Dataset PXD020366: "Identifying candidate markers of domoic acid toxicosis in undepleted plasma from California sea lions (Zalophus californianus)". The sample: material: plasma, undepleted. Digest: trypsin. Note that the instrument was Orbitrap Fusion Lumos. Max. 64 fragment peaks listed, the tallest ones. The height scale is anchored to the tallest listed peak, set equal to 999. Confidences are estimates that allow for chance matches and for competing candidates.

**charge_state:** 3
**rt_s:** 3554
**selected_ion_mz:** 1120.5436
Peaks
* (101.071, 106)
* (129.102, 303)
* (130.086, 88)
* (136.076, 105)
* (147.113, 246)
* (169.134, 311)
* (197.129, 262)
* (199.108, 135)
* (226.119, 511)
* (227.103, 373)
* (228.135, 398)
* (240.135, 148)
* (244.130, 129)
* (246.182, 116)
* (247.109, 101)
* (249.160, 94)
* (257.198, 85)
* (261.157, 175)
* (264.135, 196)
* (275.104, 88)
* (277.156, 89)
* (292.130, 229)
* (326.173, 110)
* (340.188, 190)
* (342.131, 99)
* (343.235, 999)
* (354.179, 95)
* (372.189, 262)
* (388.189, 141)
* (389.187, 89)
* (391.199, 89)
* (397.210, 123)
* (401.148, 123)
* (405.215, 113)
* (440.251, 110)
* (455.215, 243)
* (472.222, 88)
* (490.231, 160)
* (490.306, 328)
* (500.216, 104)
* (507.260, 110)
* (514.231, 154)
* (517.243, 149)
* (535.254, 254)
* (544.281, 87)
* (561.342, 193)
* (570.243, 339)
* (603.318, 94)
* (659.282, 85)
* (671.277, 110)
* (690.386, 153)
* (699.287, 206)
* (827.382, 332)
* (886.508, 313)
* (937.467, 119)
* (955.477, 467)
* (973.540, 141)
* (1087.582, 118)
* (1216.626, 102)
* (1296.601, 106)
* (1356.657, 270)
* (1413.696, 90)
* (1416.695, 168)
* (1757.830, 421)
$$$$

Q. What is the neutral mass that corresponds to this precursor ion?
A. From (m/z − 1.00728) × 3 we get 3358.609 Da.

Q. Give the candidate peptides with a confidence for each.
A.
1. GSVQYLPELDDEKKPEDAEENSPVEAFPVK [0.99]

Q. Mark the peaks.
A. immonium Q = 101.071, y1-H2O = 129.102, y1-NH3 = 130.086, immonium Y = 136.076, y1 = 147.113, PV-CO internal = 169.134, PV internal = 197.129, PE-CO internal = 199.108, b3-H2O = 226.119, PE internal = 227.103, VQ internal = 228.135, b3 = 244.130, y2 = 246.182, YL-CO internal = 249.160, KK internal = 257.198, QY-CO internal = 264.135, YL internal = 277.156, QY internal = 292.130, PVE internal = 326.173, LPE internal = 340.188, PED internal = 342.131, y3 = 343.235, b4-H2O = 354.179, b4 = 372.189, VQY internal = 391.199, PVEA internal = 397.210, QYL internal = 405.215, PELD internal = 455.215, y4 = 490.306, a5 = 507.260, b5-H2O = 517.243, b5 = 535.254, PVEAF internal = 544.281, y5 = 561.342, PELDD internal = 570.243, y6 = 690.386, PELDDE internal = 699.287, y8 = 886.508, y9 = 973.540, y10 = 1087.582, y11 = 1216.626, y24^2 = 1356.657, y13 = 1416.695, y16 = 1757.830

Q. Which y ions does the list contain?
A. y1, y2, y3, y4, y5, y6, y8, y9, y10, y11, y13, y16 and y24.